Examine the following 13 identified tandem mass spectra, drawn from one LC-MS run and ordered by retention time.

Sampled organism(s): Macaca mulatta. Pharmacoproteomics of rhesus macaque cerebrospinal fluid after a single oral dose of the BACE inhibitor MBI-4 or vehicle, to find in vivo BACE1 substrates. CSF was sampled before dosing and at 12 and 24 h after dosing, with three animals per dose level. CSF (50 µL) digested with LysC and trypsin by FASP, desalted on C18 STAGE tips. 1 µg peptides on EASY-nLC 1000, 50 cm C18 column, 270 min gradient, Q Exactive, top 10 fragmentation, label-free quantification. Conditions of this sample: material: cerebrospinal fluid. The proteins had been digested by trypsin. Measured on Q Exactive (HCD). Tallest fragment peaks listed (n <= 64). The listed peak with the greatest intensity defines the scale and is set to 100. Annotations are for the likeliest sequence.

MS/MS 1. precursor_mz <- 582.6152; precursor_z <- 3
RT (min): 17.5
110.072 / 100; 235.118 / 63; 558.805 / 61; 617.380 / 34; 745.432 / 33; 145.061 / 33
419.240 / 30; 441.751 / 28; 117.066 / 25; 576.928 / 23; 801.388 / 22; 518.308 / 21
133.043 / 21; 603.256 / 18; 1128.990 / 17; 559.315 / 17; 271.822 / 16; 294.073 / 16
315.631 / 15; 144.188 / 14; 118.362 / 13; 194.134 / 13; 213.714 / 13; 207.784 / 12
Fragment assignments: imm. H = 110.072; a2 = 117.066; imm. C(cam) = 133.043; b2 = 145.061; internal HP = 235.118; y3 = 419.240; y7^2 = 441.751; y4 = 518.308; y9^2 = 558.805; y5 = 617.380; y6 = 745.432; y13^2 = 801.388
Candidate peptides:
- SGSC(+57.02)THPHHQVVPFR, 0.99
Precursor error: +1.2 ppm | Cleavages seen: 7 of 14 | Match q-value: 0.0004 | Order not fixed by the main ion series: S1-G2, S3-H6, P7-H8, P13-R15

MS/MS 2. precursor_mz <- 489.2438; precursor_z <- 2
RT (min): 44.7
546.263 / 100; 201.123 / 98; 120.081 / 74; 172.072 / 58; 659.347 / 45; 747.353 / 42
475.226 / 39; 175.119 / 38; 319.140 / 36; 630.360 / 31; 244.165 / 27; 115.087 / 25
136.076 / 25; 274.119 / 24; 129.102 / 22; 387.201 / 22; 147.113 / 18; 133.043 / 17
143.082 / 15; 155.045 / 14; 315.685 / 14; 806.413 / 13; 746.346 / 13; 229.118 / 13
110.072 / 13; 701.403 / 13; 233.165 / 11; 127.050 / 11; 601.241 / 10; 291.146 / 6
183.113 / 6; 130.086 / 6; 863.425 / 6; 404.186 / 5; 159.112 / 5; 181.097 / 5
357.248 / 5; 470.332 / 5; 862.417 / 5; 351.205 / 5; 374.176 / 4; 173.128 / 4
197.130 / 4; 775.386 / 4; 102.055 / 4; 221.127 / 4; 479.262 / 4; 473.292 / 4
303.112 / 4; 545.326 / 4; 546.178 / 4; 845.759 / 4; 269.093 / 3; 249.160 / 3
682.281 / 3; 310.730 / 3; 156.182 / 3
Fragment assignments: internal AA-CO = 115.087; imm. F = 120.081; internal AA = 143.082; b2-NH3 = 155.045; b2 = 172.072; y1 = 175.119; a3 = 291.146; b3 = 319.140; y3 = 404.186; y4 = 475.226; y5 = 546.263; y6 = 659.347; y7 = 806.413
Candidate peptides:
- GNFLAANDR, 0.99
Precursor error: +0.4 ppm | Cleavages seen: 6 of 8 | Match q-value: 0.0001 | Organism: Macaca mulatta | Order not fixed by the main ion series: G1-N2, N7-D8

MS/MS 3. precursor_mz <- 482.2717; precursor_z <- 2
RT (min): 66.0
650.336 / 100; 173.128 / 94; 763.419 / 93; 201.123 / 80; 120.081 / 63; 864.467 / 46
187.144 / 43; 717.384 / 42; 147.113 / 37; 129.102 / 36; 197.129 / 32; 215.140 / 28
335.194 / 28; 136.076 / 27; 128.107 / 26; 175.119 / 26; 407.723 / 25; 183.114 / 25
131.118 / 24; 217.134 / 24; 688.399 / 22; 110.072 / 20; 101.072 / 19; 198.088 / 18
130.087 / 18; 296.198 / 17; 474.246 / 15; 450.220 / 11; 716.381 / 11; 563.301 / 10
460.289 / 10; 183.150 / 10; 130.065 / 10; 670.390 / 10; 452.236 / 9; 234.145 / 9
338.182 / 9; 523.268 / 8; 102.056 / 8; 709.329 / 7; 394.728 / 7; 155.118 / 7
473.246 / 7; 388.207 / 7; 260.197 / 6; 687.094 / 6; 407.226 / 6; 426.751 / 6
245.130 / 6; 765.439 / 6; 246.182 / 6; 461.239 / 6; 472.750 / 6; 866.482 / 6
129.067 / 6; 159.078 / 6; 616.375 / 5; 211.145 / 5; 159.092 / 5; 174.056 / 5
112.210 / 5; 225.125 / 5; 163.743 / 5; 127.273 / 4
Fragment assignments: y1-H2O = 129.102; y1-NH3 = 130.087; y1 = 147.113; a2 = 173.128; b2-H2O = 183.114; internal TI-CO = 187.144; internal TI-H2O = 197.129; b2 = 201.123; internal TI = 215.140; y2 = 234.145; b3-H2O = 296.198; y3 = 335.194; y4 = 450.220; y5 = 563.301; y6 = 650.336; y7 = 763.419; y8 = 864.467
Candidate peptides:
- VTISIDTSK, 0.99
Precursor error: +0.4 ppm | Cleavages seen: 8 of 8 | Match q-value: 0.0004 | Order not fixed by the main ion series: none

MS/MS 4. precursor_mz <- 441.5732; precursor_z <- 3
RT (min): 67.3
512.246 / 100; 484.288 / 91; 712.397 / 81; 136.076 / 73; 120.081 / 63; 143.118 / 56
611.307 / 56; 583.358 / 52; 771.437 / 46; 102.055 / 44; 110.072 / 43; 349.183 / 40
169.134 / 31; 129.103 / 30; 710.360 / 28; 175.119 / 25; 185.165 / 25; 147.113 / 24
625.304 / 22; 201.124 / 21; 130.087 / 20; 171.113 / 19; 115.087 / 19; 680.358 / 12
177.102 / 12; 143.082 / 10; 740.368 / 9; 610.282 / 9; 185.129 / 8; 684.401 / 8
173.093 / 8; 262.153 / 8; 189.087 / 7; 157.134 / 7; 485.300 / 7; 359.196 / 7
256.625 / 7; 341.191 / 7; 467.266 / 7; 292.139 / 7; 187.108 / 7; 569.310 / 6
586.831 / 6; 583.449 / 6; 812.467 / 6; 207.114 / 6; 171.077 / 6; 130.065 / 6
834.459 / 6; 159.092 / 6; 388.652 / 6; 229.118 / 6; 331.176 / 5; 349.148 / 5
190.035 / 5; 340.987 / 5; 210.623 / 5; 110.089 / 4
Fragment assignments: imm. E = 102.055; b2-NH3^2 = 120.081; imm. Y = 136.076; y1 = 175.119; internal LD-CO = 201.124; internal LD = 229.118; y4^2 = 256.625; y2 = 262.153; y3-H2O = 331.176; y3 = 349.183; b4-NH3 = 467.266; b4 = 484.288; y4 = 512.246; b5 = 583.358; y5 = 611.307; a6 = 684.401; b6 = 712.397; y6 = 740.368
Candidate peptides:
- RVLDVEVYSSR, 0.99
Precursor error: -0.9 ppm | Cleavages seen: 7 of 10 | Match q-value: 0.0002 | Order not fixed by the main ion series: R1-D4

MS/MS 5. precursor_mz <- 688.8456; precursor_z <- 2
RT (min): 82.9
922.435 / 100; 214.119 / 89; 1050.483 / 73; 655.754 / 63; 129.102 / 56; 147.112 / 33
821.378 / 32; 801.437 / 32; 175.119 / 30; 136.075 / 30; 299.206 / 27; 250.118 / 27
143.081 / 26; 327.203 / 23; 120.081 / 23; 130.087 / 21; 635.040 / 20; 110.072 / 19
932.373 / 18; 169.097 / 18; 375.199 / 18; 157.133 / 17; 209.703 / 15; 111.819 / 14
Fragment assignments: b2 = 143.081; y1 = 175.119; b3 = 214.119; a4 = 299.206; b4 = 327.203; y3 = 375.199; y7 = 821.378; y8 = 922.435; y9 = 1050.483
Candidate peptides:
- AAAIQTMSLDAER, 0.99
Precursor error: +0.1 ppm | Cleavages seen: 7 of 12 | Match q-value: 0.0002 | Order not fixed by the main ion series: M7-D10, A11-E12

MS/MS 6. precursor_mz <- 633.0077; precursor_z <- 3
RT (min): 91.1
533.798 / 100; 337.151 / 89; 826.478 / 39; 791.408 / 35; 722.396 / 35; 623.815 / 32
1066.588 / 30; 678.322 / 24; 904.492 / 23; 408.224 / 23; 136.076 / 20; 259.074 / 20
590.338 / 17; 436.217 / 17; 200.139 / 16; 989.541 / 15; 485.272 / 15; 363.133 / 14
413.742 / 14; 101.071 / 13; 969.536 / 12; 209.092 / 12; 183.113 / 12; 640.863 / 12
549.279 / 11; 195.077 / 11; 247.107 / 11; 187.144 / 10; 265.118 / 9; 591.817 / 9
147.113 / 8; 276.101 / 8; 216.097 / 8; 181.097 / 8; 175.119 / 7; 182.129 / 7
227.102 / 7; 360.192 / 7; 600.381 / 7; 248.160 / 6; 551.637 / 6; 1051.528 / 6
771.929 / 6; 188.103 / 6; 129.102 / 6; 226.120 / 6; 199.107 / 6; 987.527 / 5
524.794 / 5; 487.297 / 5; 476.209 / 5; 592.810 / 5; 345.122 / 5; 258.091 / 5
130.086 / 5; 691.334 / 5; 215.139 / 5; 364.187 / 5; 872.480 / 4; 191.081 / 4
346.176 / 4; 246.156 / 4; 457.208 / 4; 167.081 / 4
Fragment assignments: imm. Q = 101.071; y1-H2O = 129.102; y1-NH3 = 130.086; imm. Y = 136.076; y1 = 147.113; internal TL-CO = 187.144; a2 = 199.107; b2-H2O = 209.092; internal TL = 215.139; internal PQ = 226.120; b2 = 227.102; internal YT-H2O = 247.107; y2 = 248.160; internal YT = 265.118; b3-H2O = 337.151; internal VYT-H2O = 346.176; internal VYT = 364.187; b4-H2O = 436.217; y8^2 = 485.272; y9-H2O^2 = 524.794; y9^2 = 533.798; y10^2 = 590.338; y11^2 = 640.863; y12^2 = 722.396; y13^2 = 771.929; y7 = 872.480; y8 = 969.536; y9 = 1066.588
Candidate peptides:
- EPQVYTLPPPREELTK, 0.99
Precursor error: +1.0 ppm | Cleavages seen: 10 of 15 | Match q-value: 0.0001 | Order not fixed by the main ion series: E1-P2, P10-L14

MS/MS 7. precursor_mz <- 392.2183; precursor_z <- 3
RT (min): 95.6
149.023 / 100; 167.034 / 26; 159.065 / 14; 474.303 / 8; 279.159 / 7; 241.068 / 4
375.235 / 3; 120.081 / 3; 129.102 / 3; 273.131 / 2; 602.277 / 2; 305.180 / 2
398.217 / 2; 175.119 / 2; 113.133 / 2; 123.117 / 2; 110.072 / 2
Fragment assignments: imm. H = 110.072; imm. F = 120.081; y1 = 175.119; b4^2 = 273.131; y3 = 375.235; b3 = 398.217; y4 = 474.303; b5 = 602.277
Candidate peptides:
- HLFM(+15.99)GVVSLR, 0.90
Precursor error: +0.2 ppm | Cleavages seen: 6 of 9 | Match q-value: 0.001 | Order not fixed by the main ion series: H1-F3, S8-L9

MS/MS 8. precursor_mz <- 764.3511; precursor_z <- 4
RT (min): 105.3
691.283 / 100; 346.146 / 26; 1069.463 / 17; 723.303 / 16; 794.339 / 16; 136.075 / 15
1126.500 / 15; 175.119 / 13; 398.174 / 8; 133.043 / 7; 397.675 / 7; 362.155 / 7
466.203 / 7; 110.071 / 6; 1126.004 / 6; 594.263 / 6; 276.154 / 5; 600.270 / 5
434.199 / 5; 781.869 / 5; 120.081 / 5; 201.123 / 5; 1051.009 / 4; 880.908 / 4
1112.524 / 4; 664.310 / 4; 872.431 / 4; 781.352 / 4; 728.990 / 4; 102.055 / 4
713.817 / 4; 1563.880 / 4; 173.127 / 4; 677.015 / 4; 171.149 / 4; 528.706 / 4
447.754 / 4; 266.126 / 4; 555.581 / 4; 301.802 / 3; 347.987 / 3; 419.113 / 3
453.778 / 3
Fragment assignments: imm. E = 102.055; imm. H = 110.071; imm. C(cam) = 133.043; y1 = 175.119; b2 = 266.126; y6^2 = 346.146; b6^2 = 362.155; b7^2 = 397.675; y4 = 434.199; b4 = 466.203; b5 = 594.263; b19^3 = 664.310; y6 = 691.283; b6 = 723.303; b7 = 794.339; y20^2 = 1051.009; b20^2 = 1069.463; b21^2 = 1126.004; b21^2 isotope = 1126.500
Candidate peptides:
- HQEAQEAC(+57.02)SSQGLILHGSGM(+15.99)LLPC(+57.02)GSDR, 0.90
Precursor error: -0.0 ppm | Cleavages seen: 12 of 27 | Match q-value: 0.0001 | Order not fixed by the main ion series: H1-Q2, E3-A4, S9-G19, P23-C24, G25-D27

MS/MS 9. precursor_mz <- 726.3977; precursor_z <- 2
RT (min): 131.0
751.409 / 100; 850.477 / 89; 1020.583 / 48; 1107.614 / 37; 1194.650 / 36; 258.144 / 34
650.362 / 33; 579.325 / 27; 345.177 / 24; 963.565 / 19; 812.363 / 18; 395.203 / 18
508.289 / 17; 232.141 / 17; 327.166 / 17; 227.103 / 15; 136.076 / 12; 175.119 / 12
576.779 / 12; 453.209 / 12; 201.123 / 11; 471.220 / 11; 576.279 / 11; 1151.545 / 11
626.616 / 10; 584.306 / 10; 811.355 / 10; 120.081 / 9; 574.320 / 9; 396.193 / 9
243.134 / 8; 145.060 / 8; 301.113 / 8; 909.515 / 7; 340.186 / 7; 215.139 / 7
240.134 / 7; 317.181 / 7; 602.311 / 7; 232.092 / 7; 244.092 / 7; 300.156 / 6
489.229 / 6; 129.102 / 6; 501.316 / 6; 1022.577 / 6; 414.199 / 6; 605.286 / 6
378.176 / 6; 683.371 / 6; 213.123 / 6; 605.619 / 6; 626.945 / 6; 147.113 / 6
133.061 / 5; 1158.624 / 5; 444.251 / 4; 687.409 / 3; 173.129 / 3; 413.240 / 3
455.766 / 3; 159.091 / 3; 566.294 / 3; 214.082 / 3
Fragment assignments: imm. Y = 136.076; b2 = 145.060; internal LS-CO = 173.129; y1 = 175.119; internal LS = 201.123; internal SSG-H2O = 214.082; internal SSG = 232.092; y2 = 232.141; b3-H2O = 240.134; b3 = 258.144; a4 = 317.181; b4-H2O = 327.166; b4 = 345.177; y3-NH3 = 378.176; y3 = 395.203; b5-H2O = 414.199; b6-H2O = 471.220; b6 = 489.229; y4 = 508.289; a7 = 574.320; y5 = 579.325; b7-H2O = 584.306; b7 = 602.311; y6 = 650.362; b8-H2O = 683.371; y7 = 751.409; y8 = 850.477; y9 = 963.565; y10 = 1020.583; y11 = 1107.614; y12 = 1194.650
Candidate peptides:
- SGLSSGLVTAALYGR, 0.99
Precursor error: +2.0 ppm | Cleavages seen: 13 of 14 | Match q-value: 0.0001 | Order not fixed by the main ion series: S1-G2

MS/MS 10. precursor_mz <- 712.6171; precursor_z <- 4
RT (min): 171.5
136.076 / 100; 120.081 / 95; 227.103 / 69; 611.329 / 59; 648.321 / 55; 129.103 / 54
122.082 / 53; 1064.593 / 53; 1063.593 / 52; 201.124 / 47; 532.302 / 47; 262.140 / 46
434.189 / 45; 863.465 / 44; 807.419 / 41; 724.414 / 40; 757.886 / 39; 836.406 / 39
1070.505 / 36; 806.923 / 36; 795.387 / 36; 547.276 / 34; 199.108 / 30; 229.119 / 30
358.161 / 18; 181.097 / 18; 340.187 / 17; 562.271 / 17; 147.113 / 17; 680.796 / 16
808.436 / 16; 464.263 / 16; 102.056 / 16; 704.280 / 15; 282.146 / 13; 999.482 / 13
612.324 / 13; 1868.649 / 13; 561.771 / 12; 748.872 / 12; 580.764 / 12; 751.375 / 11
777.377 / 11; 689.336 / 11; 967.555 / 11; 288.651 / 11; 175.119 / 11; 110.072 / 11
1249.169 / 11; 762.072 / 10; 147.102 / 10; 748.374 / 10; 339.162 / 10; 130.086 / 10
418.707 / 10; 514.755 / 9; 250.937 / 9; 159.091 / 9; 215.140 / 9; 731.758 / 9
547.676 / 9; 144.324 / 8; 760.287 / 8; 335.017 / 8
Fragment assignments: a1 = 102.056; imm. H = 110.072; imm. F = 120.081; y1-H2O = 129.103; y1-NH3 = 130.086; imm. Y = 136.076; y1 = 147.113; internal PT-H2O = 181.097; internal PT = 199.108; a2 = 201.124; internal TL = 215.140; b2 = 229.119; y2 = 262.140; b6-NH3^2 = 340.187; b3 = 358.161; y4 = 434.189; y5 = 547.276; y10^2 = 561.771; y10^2 isotope = 562.271; y6 = 648.321; b13-NH3^2 = 748.872; y7-H2O = 777.377; y7 = 795.387; b14^2 = 806.923; b14^2 isotope = 807.419; b15^2 = 863.465
Candidate peptides:
- EVELKPYIAAHFDVLPTEFTLGDDK, 0.90
Precursor error: +0.5 ppm | Cleavages seen: 10 of 24 | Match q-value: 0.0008 | Order not fixed by the main ion series: E1-V2, L4-V14, P16-E18, G22-D23

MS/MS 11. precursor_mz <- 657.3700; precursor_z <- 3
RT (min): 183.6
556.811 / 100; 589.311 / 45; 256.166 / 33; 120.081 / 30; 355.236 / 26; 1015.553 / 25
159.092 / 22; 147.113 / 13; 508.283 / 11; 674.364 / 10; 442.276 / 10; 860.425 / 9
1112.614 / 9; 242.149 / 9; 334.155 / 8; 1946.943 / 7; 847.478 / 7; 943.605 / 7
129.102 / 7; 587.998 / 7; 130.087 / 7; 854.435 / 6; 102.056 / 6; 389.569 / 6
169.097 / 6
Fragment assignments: imm. F = 120.081; y1-H2O = 129.102; y1-NH3 = 130.087; y1 = 147.113; imm. W = 159.092; internal AP = 169.097; b2 = 242.149; internal FW = 334.155; y10^2 = 508.283; y11^2 = 556.811; b5 = 674.364; y8 = 847.478; y10 = 1015.553; y11 = 1112.614
Candidate peptides:
- IQVFWIAPPAGTGC(+57.02)VILK, 0.90
Precursor error: +1.1 ppm | Cleavages seen: 6 of 17 | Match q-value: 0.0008 | Organism: Macaca mulatta | Order not fixed by the main ion series: I1-Q2, V3-W5, I6-A7, P9-A10, G11-L17

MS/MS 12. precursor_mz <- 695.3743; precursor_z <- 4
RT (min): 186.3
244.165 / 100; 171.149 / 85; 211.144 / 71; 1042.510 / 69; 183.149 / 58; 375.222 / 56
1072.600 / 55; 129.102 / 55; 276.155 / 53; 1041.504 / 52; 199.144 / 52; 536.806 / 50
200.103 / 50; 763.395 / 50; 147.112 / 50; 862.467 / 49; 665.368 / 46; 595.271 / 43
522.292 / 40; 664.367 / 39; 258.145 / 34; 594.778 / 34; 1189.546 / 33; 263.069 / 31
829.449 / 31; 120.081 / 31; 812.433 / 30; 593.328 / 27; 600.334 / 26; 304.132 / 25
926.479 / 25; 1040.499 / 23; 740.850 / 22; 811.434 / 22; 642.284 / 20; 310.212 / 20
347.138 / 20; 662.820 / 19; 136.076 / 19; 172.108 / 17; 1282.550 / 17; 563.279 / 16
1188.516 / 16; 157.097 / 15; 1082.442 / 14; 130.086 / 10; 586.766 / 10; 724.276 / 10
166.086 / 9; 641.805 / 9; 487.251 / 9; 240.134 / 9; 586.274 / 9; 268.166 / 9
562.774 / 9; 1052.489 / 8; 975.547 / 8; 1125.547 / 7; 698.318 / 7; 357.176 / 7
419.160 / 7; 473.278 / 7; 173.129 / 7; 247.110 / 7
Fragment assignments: imm. F = 120.081; y1-H2O = 129.102; y1-NH3 = 130.086; imm. Y = 136.076; y1 = 147.112; a2 = 171.149; b2 = 199.144; y2 = 244.165; b3-H2O = 268.166; internal PLV = 310.212; internal NEL = 357.176; internal PLVY = 473.278; y4 = 487.251; y9^2 = 536.806; y5 = 600.334; b13^2 = 740.850; y6 = 763.395; y7 = 862.467; y8 = 975.547; b9 = 1041.504; y9 = 1072.600
Candidate peptides:
- VVSLDENFHPVNELIPLVYIQDPK, 0.90
Precursor error: +1.5 ppm | Cleavages seen: 11 of 23 | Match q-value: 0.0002 | Order not fixed by the main ion series: S3-H9, P10-E13, Q21-D22

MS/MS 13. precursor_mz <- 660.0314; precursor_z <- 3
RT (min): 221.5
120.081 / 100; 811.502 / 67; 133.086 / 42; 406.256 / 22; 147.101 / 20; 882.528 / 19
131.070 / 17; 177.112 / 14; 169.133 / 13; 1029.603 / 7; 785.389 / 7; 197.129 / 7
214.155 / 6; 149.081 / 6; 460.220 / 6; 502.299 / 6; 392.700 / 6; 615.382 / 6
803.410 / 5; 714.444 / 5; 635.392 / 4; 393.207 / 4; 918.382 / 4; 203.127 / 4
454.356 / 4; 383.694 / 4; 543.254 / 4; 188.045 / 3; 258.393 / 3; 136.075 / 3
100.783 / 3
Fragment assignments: imm. F = 120.081; internal PV-CO = 169.133; internal PV = 197.129; a2 = 214.155; y7^2 = 406.256; internal PSFQ = 460.220; y4 = 502.299; y5 = 615.382; y6 = 714.444; b7-NH3 = 785.389; y7 = 811.502; y8 = 882.528; y9 = 1029.603
Candidate peptides:
- QLPSFQTFFAPVLDVIR, 0.90
Precursor error: -0.0 ppm | Cleavages seen: 6 of 16 | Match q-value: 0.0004 | Organism: Macaca mulatta | Order not fixed by the main ion series: Q1-F8, D14-R17